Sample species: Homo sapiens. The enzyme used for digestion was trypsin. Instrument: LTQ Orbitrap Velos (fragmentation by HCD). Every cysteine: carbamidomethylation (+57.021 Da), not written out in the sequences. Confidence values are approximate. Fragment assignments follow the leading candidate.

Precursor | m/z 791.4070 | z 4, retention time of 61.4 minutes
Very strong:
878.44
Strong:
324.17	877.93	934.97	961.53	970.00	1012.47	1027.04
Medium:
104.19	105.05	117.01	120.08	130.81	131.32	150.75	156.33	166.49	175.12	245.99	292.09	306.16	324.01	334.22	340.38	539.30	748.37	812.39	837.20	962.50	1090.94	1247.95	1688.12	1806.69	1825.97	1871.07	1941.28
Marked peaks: 120.08 = Imm-F; 175.12 = y1; 306.16 = b3-H2O; 324.17 = b3; 812.39 = b7; 877.93 = y14++; 878.44 = b16++; 961.53 = y7; 970.00 = y16++; 1012.47 = b9
Suggested sequence: SVHPYEVAEVIALPVEQGNFPYLQWVR with a sodium ion in place of a proton (+21.982 Da) (unlocalised), low, 40%